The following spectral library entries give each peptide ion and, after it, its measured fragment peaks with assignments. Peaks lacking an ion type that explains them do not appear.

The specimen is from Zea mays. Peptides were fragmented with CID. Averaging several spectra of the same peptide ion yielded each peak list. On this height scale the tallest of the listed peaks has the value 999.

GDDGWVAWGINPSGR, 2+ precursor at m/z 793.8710
700.362;999 [y7+] 957.477;953 [y9+] 886.441;747 [y8+]
1056.545;456 [y10+] 503.180;399 [a5+] 630.242;379 [b6+]
701.278;375 [b7+] 531.175;365 [b5+] 530.260;360 [y5+]
416.218;318 [y4+] 602.247;241 [a6+] 887.355;220 [b8+]
673.285;153 [a7+] 643.343;146 [y6+] 683.271;119 [b7-H2O+]
359.127;104 [internal-DGW] 612.231;99 [b6-H2O+] 513.166;95 [b5-H2O+]
859.361;94 [a8+] 458.194;72 [internal-DGWV] 1057.461;72 [b10+]
785.349;60 [precursor-NH3++] 944.377;58 [b9+] 869.346;58 [b8-H2O+]
345.098;53 [b4+] 784.854;52 [precursor-H2O++] 1171.502;47 [b11+]
343.168;43 [internal-GWV] 684.266;37 [b7-H2O+ isotope] 940.452;27 [y9-NH3+]
513.236;25 [y5-NH3+] 474.156;23 [internal-DDGW]
Chance of being right: 0.99

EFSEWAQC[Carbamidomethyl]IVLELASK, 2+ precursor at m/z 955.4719
679.261;999 [b5+] 1032.564;985 [y9+] 750.298;917 [b6+]
1160.621;916 [y10+] 759.449;880 [y7+] 660.383;852 [y6+]
1231.655;813 [y11+] 547.299;762 [y5+] 946.960;736 [precursor-H2O++ isotope]
418.259;721 [y4+] 732.291;704 [b6-H2O+] 493.184;666 [b4+]
661.249;636 [b5-H2O+] 475.174;596 [b4-H2O+] 872.532;583 [y8+]
651.267;568 [a5+] 709.370;468 [y12++] 817.406;449 [y14++]
305.178;443 [y3+] 946.452;441 [precursor-H2O++] 346.134;410 [b3-H2O+]
403.152;387 [internal-SEW] 878.357;342 [b7+] 773.887;251 [y13++]
234.142;241 [y2+] 364.144;226 [b3+]
Chance of being right: 0.99

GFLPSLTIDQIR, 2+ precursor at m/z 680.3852
1042.574;999 [y9+] 521.790;805 [y9++] 745.409;580 [y6+]
945.522;408 [y8+] 858.493;295 [y7+] 644.362;255 [y5+]
578.332;172 [y10++] 531.280;169 [y4+] 416.255;87 [y3+]
512.784;69 [y9-H2O++] 318.175;64 [b3+] 399.218;56 [internal-PSLT]
205.093;48 [b2+] 1024.564;45 [y9-H2O+] 927.514;41 [y8-H2O+]
1155.659;35 [y10+] 627.326;33 [internal-PSLTID] 671.373;33 [precursor-H2O++]
615.344;29 [b6+] 597.332;27 [b6-H2O+]
Chance of being right: 0.99

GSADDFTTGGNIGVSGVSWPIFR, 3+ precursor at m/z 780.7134
805.423;999 [y6+] 532.315;781 [y4+] 1048.543;608 [y9+]
718.392;482 [y5+] 719.385;421 [y5+ isotope] 961.512;409 [y8+]
904.493;190 [y7+] 1023.389;188 [b11+] 694.259;174 [b7+]
593.212;153 [b6+] 1194.493;142 [b13+ isotope] 1204.630;141 [y11+]
1193.491;127 [b13+] 777.290;112 [b8-H2O+] 676.246;101 [b7-H2O+]
1136.472;89 [b12+] 1005.375;77 [b11-H2O+] 446.146;75 [b5+]
795.300;62 [b8+]
Chance of being right: 0.99

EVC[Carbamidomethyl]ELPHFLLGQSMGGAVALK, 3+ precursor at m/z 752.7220
615.372;999 [y7+] 833.443;872 [y9+] 746.411;671 [y8+]
1018.521;541 [y11+] 1014.511;502 [y19++] 813.437;357 [y16++]
558.352;274 [y6+] 500.171;273 [b4-H2O+] 1107.509;266 [b9-H2O+]
934.499;217 [y18++] 961.506;204 [y10+] 371.132;198 [b3-H2O+]
869.972;193 [y17++] 756.359;187 [b13++ isotope] 755.863;182 [b13++]
501.254;175 [y11-NH3++] 518.182;172 [b4+] 1125.531;162 [b9+]
Chance of being right: 0.99

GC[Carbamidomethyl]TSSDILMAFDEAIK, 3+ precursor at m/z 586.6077
793.398;999 [y7+] 924.436;633 [y8+] 722.360;471 [y6+]
721.274;446 [b7+] 608.192;252 [b6+] 575.293;234 [y5+]
703.260;209 [b7-H2O+] 834.350;173 [b8+] 590.180;162 [b6-H2O+]
816.341;140 [b8-H2O+] 1037.515;117 [y9+] 391.140;114 [internal-TSSD]
693.275;100 [a7+] 806.360;61 [a8+] 460.265;60 [y4+]
965.393;50 [b9+] 260.192;46 [y2+] 388.123;45 [b4-H2O+]
331.226;43 [y3+] 442.259;23 [y4-H2O+] 1036.422;23 [b10+]
1352.644;21 [y12+]
Chance of being right: 0.99